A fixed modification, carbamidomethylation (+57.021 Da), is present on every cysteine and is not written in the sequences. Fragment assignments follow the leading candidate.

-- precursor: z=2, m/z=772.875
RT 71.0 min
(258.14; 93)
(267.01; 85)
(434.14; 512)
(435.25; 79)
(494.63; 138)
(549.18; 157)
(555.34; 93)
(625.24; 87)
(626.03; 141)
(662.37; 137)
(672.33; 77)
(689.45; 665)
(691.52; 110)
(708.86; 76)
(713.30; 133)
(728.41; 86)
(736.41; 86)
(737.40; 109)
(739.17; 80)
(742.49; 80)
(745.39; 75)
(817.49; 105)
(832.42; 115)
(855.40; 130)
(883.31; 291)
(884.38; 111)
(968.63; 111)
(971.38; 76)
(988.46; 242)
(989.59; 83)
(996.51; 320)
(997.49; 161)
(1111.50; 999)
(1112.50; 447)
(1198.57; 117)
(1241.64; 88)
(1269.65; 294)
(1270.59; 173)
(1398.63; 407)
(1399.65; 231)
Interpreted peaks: 434.14: y4, 549.18: y5 +D, 662.37: y6 +L, 832.42: y8 +GI, 988.46: y9 +R, 494.63: y9++, 626.03: y11++ +FD, 691.52: y12++ +M, 713.30: b5, 883.31: b7 +GI, 996.51: b8 +L, 1111.50: b9 +D, 1198.57: b10 +S, 1269.65: b11 +A, 1398.63: b12 +E, 258.14: y2-H2O, 971.38: y9-NH3, 267.01: a2, 855.40: a7, 435.25: y4 isotope, 884.38: b7 isotope, 989.59: y9 isotope, 997.49: b8 isotope, 1112.50: b9 isotope, 1270.59: b11 isotope, 1399.65: b12 isotope
ID: YMFDRGILDSAEK
ID confidence: 0.99
Could also be: none found
Elemental formula: C68H105N17O22S
Calculated monoisotopic mass: 1543.7341 Da
Share of listed intensity explained: 76%
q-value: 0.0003
Species: Mesomycoplasma hyopneumoniae
Precursor neutral mass: 1543.735 Da
Order not fixed by the main ion series: F3-D4, G6-I7

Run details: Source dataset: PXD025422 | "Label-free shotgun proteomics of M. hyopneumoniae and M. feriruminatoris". Organisms in this study: Mesomycoplasma hyopneumoniae 232 and Mycoplasma feriruminatoris. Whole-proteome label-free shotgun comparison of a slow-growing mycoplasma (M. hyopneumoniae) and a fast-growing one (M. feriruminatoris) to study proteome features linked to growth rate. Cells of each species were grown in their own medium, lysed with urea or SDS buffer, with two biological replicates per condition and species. Recorded for this sample: strain: 232; material: cells; medium: Hayflick medium without glucose with 0.5% sodium pyruvate; time: 48 h growth. Protein cleavage by trypsin. Instrument: LTQ Orbitrap Velos, CID. Fragments were measured at unit resolution, so match them within 0.5 m/z.